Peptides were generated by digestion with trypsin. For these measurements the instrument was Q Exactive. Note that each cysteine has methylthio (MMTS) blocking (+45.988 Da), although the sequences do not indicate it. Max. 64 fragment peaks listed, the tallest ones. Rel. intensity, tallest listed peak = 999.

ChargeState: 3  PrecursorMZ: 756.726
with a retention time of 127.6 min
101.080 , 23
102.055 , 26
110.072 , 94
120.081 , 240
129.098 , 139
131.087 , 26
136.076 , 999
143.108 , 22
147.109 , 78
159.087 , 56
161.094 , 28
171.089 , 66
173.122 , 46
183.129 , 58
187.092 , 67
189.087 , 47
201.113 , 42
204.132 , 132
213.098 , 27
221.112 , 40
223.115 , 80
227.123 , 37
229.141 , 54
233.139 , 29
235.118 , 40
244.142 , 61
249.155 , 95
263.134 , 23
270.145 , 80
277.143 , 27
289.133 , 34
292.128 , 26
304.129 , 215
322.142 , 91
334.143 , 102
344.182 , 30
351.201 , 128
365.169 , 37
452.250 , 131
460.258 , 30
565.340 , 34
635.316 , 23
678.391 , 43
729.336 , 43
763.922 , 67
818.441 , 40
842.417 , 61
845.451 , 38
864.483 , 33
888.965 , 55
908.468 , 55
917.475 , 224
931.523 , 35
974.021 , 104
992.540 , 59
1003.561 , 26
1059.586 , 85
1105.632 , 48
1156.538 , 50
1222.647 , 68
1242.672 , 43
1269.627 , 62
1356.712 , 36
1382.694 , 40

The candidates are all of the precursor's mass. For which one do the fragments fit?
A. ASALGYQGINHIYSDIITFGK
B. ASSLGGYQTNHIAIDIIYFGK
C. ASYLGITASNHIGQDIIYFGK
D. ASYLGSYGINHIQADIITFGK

Candidate D.

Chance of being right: 0.99
Interpreted peaks: 204.132 y2, 351.201 y3, 452.250 y4, 565.340 y5, 864.483 y8, 992.540 y9, 1105.632 y10, 1242.672 y11, 1356.712 y12, 763.922 y14^2, 845.451 y15^2, 888.965 y16^2, 917.475 y17^2, 974.021 y18^2, 322.142 b3, 908.468 y17-H2O^2, 304.129 b3-H2O, 110.072 H immonium, 120.081 F immonium, 136.076 Y immonium